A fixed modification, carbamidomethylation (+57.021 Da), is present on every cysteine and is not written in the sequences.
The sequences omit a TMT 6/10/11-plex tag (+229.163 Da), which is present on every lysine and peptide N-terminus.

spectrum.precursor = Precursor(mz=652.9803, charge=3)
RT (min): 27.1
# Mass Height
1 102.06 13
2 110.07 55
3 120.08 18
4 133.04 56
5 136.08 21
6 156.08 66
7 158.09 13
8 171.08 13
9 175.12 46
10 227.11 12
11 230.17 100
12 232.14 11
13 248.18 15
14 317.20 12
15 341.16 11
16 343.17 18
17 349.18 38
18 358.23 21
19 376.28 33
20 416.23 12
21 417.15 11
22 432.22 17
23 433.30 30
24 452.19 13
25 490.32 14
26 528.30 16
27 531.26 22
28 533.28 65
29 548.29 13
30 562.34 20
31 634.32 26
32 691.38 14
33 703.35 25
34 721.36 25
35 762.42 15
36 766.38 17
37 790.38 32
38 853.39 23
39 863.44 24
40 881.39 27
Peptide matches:
- STDTSCVNPPTVQNAH: 0.99
PTMs: only the fixed ones
Molecular formula: C77[13C]4H130N23[15N]O30S
Monoisotopic mass: 1955.9210 Da
Mass error: -1.0 ppm
Intensity explained: 56%
Bond coverage: 10 of 15
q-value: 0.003
Organism: Homo sapiens
Peptide ends: one end was not made by the enzyme
Order not fixed by the main ion series: T2-D3, V7-N8, P10-Q13
Fragment assignments:
Imm-H 110.07
Imm-C(cam) 133.04
y1 156.08
y2 227.11
intact tag 230.17
b1 317.20
y3 341.16
y8 2+ 432.22
y4-NH3 452.19
b3 533.28
b4 634.32
b5-H2O 703.35
b5 721.36
y7 766.38
a6 853.39
y8 863.44
b6 881.39

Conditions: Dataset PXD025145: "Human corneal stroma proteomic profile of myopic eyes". The sample comes from Homo sapiens. Conditions of this sample: run type: fraction series; material: corneal stroma tissue (surgical lenticule); clinical group: myopia; tmt channels: low myopia (3 pools) and high myopia (3 pools); fraction: fraction 2. The peptides come from proteins digested with trypsin. Peptides were fragmented with HCD and the spectra were recorded on Q Exactive.